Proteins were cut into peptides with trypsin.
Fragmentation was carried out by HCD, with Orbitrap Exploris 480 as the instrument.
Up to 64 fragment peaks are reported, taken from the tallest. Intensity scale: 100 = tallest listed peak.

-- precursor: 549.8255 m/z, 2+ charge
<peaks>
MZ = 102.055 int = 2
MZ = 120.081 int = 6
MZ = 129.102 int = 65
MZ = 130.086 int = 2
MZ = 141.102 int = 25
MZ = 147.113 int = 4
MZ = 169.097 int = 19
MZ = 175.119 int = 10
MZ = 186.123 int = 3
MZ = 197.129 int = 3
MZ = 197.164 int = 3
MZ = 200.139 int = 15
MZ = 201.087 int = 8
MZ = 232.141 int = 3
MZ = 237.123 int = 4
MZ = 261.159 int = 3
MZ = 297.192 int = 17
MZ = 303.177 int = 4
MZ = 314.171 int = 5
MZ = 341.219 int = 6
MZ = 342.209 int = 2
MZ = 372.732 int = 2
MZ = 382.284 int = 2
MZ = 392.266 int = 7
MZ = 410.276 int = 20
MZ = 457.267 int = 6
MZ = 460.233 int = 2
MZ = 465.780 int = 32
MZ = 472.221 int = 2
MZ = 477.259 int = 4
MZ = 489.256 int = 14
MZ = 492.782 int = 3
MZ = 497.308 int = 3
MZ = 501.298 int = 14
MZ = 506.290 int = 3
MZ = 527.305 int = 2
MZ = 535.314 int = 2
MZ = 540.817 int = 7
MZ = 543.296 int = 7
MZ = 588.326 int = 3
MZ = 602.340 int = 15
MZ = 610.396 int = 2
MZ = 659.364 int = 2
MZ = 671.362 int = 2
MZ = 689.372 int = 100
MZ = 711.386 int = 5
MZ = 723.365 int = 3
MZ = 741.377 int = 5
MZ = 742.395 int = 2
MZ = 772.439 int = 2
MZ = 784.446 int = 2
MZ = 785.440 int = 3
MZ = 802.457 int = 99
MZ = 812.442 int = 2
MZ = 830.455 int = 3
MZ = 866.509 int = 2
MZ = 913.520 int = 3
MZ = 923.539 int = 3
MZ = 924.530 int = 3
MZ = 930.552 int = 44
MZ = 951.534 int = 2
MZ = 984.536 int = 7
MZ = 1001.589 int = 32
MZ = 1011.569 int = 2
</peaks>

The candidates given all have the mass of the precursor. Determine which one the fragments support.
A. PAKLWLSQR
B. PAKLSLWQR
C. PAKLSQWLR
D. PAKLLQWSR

Answer: B

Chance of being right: 99%
Fragment matches:
141.102  a2
169.097  b2
175.119  y1
197.129  b4-NH3²⁺
200.139  int(AK)
297.192  b3
303.177  y2
382.284  a4
392.266  b4-H2O
410.276  b4
457.267  y7-NH3²⁺
465.780  y7²⁺
489.256  y3
492.782  y8-NH3²⁺
497.308  b5
501.298  y8²⁺
540.817  p-H2O²⁺
602.340  y4
610.396  b6
671.362  y5-H2O
689.372  y5
784.446  y6-H2O
802.457  y6
913.520  y7-NH3
924.530  b8
930.552  y7
1001.589  y8